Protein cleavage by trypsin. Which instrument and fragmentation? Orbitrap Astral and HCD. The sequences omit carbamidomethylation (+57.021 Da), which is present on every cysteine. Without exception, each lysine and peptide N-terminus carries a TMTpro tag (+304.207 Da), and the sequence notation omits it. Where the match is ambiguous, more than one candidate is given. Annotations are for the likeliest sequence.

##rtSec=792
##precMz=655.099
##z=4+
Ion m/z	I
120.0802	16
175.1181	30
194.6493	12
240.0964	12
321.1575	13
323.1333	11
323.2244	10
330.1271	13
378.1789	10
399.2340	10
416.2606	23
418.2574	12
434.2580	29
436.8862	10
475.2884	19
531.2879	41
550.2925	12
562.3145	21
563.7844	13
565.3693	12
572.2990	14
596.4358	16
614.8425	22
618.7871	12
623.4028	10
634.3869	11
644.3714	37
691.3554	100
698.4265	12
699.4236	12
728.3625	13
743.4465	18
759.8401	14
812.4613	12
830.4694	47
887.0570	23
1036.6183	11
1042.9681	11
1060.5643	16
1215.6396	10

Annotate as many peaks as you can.
  175.1181 y1+ +R
  416.2606 y3+ +QL
  531.2879 y4+ +D
  644.3714 y5+ +L
  743.4465 y6+ +V
  830.4694 y7+ +S
  1215.6396 y10+ +QEQ
  434.2580 b1+ +E
  562.3145 b2+ +Q
  691.3554 b3+ +E
  1060.5643 b6+ +LQQ
  399.2340 y3-NH3+
  812.4613 y7-H2O+

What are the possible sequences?
EQELQQTLQQEQSVLDQLR
Match probability: 99%
Not ruled out: n/a

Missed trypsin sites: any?
Missed sites: 0.